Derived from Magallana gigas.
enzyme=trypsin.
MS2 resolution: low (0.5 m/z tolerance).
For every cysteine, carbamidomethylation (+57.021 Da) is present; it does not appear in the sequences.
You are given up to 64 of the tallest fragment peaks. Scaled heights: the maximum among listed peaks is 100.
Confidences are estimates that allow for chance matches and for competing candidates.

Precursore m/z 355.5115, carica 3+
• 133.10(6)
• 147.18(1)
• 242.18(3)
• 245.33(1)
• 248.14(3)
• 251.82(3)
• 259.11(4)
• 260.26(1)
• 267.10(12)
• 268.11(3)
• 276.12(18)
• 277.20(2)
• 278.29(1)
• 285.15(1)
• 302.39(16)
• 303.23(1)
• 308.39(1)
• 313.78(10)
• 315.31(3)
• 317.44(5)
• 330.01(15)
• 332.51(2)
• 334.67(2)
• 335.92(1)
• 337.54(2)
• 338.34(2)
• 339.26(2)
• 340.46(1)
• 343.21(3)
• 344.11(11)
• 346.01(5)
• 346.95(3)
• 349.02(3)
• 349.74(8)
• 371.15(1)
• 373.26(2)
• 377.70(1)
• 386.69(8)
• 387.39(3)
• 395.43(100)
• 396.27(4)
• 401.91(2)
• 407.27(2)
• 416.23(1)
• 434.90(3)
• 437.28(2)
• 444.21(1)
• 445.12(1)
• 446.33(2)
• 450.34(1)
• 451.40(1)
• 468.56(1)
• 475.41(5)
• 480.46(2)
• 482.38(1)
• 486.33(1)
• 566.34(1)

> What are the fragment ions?
y4²⁺ at 251.82 | y5²⁺ +T at 302.39 | y6²⁺ +W at 395.43 | y7²⁺ +C at 475.41 | b2 +DC at 276.12 | b5-H2O²⁺ at 330.01 | a2 at 248.14

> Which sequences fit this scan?
DCWTNLKK (prob. 0.99)

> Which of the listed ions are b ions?
b2.